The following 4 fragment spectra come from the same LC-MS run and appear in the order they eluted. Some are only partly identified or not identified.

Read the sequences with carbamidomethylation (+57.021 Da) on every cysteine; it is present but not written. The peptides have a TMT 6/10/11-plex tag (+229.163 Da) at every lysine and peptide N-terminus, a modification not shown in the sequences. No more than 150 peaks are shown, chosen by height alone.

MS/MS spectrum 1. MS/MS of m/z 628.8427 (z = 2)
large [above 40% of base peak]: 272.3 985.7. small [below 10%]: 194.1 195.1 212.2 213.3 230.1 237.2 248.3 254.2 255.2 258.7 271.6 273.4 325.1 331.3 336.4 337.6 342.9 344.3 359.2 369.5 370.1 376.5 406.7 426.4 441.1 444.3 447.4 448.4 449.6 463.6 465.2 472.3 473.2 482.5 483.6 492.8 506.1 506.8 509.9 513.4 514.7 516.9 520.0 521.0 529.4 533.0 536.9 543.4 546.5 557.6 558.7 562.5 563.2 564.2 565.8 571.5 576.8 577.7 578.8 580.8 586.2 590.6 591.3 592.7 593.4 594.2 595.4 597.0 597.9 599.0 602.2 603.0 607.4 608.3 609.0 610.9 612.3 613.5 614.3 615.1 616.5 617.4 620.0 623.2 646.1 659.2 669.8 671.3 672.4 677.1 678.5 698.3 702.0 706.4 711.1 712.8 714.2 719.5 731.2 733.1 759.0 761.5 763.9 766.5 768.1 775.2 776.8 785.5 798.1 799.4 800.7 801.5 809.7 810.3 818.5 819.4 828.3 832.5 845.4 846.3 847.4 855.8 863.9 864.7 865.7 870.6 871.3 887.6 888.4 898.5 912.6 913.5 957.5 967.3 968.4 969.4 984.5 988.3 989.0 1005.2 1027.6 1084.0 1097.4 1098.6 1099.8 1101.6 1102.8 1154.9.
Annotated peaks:
272.3 → y2
985.7 → b7
Possible peptides:
* EIAQQADPR | highly likely
Chemical formula: C50[13C]4H90N15[15N]O18; Bonds covered: 1 of 8; Protein match: Nuclear cap-binding protein subunit 1 (PAPYR_10227, A0ABQ8U6I2); Species: Paratrimastix pyriformis; Measured neutral mass: 1255.671 Da; Order not fixed by the main ion series: E1-D7, P8-R9

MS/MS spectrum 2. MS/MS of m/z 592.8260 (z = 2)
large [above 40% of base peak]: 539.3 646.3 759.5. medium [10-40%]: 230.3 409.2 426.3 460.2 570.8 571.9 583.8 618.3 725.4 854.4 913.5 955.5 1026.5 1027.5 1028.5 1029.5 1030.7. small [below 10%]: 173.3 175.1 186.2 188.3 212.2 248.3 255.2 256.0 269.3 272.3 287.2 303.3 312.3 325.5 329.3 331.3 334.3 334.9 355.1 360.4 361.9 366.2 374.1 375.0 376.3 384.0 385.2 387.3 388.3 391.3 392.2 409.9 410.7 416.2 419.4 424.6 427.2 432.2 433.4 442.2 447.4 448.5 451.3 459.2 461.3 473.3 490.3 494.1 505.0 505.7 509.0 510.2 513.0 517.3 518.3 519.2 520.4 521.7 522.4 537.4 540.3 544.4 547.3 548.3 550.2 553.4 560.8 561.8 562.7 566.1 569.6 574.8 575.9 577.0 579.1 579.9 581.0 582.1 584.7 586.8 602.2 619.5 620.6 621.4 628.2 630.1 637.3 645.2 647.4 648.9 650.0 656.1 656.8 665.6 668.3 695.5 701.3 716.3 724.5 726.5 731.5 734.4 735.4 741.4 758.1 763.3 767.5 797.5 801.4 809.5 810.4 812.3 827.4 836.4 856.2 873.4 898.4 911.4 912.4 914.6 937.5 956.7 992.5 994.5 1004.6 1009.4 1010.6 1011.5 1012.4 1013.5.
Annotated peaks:
426.3 → y4
539.3 → y5
668.3 → y6
725.4 → y7
854.4 → y8
331.3 → b1
460.2 → b2
517.3 → b3
646.3 → b4
759.5 → b5
913.5 → b7
1010.6 → b8
255.2 → y2-NH3
409.2 → y4-NH3
741.4 → b5-H2O
432.2 → a2
618.3 → a4
583.8 → p-H2O++
427.2 → y4 13C
461.3 → b2 13C
540.3 → y5 13C
647.4 → b4 13C
726.5 → y7 13C
914.6 → b7 13C
1011.5 → b8 13C
Possible peptides:
* TEGEIPGPR | almost certain
Chemical formula: C48[13C]4H86N13[15N]O17; Bonds covered: 7 of 8; Protein match: Kelch repeat protein (PAPYR_9686, A0ABQ8U7T7); Species: Paratrimastix pyriformis; Measured neutral mass: 1183.637 Da; Order not fixed by the main ion series: P6-G7

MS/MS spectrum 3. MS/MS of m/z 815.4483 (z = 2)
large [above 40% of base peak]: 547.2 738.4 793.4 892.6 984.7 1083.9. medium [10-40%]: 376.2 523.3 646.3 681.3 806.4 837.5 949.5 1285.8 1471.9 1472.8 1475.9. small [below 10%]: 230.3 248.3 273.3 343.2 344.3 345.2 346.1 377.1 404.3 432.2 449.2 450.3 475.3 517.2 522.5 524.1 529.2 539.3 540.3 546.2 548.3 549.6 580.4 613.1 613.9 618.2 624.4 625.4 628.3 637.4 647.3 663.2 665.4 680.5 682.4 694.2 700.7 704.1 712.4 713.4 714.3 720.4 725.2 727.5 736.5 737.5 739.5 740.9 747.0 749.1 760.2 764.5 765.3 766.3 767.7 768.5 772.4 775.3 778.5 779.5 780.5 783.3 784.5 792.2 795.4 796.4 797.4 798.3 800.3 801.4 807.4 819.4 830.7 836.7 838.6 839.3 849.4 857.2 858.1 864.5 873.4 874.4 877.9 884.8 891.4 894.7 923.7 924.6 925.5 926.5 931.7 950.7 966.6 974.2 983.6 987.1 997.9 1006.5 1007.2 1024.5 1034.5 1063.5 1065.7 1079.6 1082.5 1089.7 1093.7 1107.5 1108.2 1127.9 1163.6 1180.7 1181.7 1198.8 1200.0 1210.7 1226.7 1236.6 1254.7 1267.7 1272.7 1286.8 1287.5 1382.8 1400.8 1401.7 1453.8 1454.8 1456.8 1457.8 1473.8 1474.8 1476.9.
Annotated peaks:
376.2 → y1
523.3 → y2
624.4 → y3
681.3 → y4
738.4 → y5
837.5 → y6
984.7 → y7
1083.9 → y8
1285.8 → y10
345.2 → b1
432.2 → b2
547.2 → b3
646.3 → b4
793.4 → b5
892.6 → b6
949.5 → b7
1006.5 → b8
1107.5 → b9
1254.7 → b10
720.4 → y5-H2O
1065.7 → y8-H2O
1180.7 → y9-H2O
529.2 → b3-H2O
1236.6 → b10-H2O
404.3 → a2
765.3 → a5
864.5 → a6
806.4 → p-H2O++
377.1 → y1 13C
548.3 → b3 13C
625.4 → y3 13C
647.3 → b4 13C
682.4 → y4 13C
739.5 → y5 13C
838.6 → y6 13C
950.7 → b7 13C
1181.7 → y9-H2O 13C
1286.8 → y10 13C
Possible peptides:
* DSDVFVGGTFK | almost certain
Chemical formula: C69[13C]8H118N14[15N]2O22; Bonds covered: 10 of 10; Protein match: Uncharacterized protein (PAPYR_5575, A0ABQ8UHA3); Species: Paratrimastix pyriformis; Measured neutral mass: 1628.882 Da; Order not fixed by the main ion series: none

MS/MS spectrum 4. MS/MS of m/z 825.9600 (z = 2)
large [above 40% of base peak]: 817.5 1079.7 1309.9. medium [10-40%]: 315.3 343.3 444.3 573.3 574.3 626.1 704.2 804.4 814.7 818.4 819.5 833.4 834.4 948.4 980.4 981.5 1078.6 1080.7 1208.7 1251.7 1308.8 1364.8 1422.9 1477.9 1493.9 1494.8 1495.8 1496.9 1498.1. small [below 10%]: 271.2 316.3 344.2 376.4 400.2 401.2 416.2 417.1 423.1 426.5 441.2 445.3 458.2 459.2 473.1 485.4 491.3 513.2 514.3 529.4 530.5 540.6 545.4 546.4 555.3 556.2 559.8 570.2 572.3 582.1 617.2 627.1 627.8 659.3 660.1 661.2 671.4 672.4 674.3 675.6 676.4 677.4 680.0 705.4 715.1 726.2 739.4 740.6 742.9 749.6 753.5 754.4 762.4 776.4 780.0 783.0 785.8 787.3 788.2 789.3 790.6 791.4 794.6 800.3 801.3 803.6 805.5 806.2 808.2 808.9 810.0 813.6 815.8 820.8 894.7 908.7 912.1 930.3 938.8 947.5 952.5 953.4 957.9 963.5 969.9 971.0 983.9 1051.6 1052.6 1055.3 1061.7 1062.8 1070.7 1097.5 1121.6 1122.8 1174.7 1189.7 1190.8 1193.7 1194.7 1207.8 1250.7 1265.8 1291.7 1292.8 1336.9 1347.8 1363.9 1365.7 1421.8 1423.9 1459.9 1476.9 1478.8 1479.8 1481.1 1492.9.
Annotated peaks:
458.2 → y4
572.3 → y5
671.4 → y6
947.5 → y8
1078.6 → y9
1207.8 → y10
1308.8 → y11
343.3 → b1
444.3 → b2
573.3 → b3
704.2 → b4
833.4 → b5
980.4 → b6
1079.7 → b7
1193.7 → b8
1250.7 → b9
1363.9 → b10
1476.9 → b11
271.2 → y2-NH3
1291.7 → y11-NH3
315.3 → a1
416.2 → a2
545.4 → a3
676.4 → a4
445.3 → b2 13C
574.3 → b3 13C
1080.7 → b7 13C
1292.8 → y11-NH3 13C
Possible peptides:
* ITEMEFVNGIIR | about even
* ITEMEFVNGILR | about even
Leucine and isoleucine cannot be told apart here.
Measured neutral mass: 1649.905 Da

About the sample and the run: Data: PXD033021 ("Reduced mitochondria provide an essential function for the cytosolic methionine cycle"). The sample comes from Paratrimastix pyriformis. Recorded for this sample: material: cells; tmt channels: differential centrifugation subcellular fractions (LOPIT). The peptides come from proteins digested with trypsin. Note that the data were acquired on Orbitrap Fusion with CID fragmentation. Expect fragment mass errors of up to 0.5 m/z.